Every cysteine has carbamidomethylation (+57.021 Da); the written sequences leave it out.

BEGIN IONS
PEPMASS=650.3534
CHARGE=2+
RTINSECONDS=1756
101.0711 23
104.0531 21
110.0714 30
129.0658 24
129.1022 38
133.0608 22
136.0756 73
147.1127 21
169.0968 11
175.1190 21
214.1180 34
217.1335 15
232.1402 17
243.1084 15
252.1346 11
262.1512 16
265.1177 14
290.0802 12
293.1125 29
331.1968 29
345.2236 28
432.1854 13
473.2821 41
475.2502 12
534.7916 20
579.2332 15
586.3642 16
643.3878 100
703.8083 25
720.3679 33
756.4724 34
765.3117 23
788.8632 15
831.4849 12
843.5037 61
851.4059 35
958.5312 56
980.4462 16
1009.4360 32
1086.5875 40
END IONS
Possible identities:
1. VNQDSLGIQGLR: 0.99
Calculated monoisotopic mass: 1298.6943 Da; Precursor error: -1.5 ppm; Cleavages seen: 9 of 11; Protein: Alpha-galactosidase (NEZAVI_LOCUS4117, A0A9P0E3X6); Residues: 323-334; Organism: Nezara viridula; Order taken from the database: V1-N2, G10-L11
Explained peaks: imm(Q) at 101.07, y1 at 175.12, b2 at 214.12, internal-NQ at 243.11, y3 at 345.22, y4 at 473.28, y10-H2O(2+) at 534.79, y5 at 586.36, y6 at 643.39, y7 at 756.47, y8 at 843.50, y9 at 958.53, y10 at 1086.59
Further peaks fit a co-eluting peptide: GVYEMGFNAPSK, charge 2, m/z 650.31; its peaks: y1 at 147.11, y3 at 331.20, y7 at 720.37, y8 at 851.41, y9 at 980.45

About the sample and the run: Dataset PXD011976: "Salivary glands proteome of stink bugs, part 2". The sample material stems from Nezara viridula. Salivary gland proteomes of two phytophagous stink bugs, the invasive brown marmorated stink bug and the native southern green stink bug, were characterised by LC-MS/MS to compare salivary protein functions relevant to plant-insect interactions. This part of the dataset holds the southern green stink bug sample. Recorded for this sample: material: salivary glands; sex and stage: mature female; extract: soluble protein extract, trypsin digest. Digestion enzyme: trypsin. What were the spectra measured on? Q Exactive Plus.